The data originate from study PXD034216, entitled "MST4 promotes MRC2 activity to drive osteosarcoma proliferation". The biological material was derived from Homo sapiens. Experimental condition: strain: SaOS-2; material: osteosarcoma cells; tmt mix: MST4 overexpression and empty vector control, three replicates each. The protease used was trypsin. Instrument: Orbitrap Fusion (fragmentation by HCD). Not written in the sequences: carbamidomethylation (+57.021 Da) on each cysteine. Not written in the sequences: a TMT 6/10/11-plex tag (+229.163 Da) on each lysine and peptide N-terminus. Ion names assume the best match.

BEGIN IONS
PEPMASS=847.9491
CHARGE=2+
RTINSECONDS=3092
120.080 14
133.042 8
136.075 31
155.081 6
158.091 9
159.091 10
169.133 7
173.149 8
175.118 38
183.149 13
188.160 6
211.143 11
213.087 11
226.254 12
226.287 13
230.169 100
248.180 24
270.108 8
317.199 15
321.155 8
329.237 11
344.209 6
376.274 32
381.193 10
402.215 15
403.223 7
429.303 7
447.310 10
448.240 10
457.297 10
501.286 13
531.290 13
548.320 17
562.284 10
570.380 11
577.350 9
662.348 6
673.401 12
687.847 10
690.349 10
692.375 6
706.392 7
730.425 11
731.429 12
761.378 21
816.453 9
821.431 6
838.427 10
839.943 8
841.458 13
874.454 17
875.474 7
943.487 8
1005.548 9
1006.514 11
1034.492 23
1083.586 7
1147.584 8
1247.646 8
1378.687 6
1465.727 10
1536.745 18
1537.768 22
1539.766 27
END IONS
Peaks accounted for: tag ion at 230.17, y1 at 175.12, imm(Y) at 136.08, b7 at 1034.49, b5 at 761.38, b6 at 874.45, y4 at 548.32, b1 at 317.20, y4-NH3 at 531.29, b3 at 562.28, b4 at 690.35, b2 at 448.24, y1-NH3 at 158.09, y8 at 1005.55, imm(C(cam)) at 133.04, y10 at 1247.65, y2-NH3 at 321.16, b8 at 1147.58, y11 at 1378.69, a4 at 662.35, y6 at 821.43
Possible sequences:
#1 SMNQAICIPLYR (99%)
Molecular formula: C71[13C]4H124N19[15N]O20S2 | Theoretical neutral mass: 1693.8847 Da | Error: -0.6 ppm | Bond coverage: 9 of 11 | Protein match: Anaphase-promoting complex subunit 4 (ANAPC4, Q9UJX5) | Protein's organism: Homo sapiens | Neutral mass: 1693.884 Da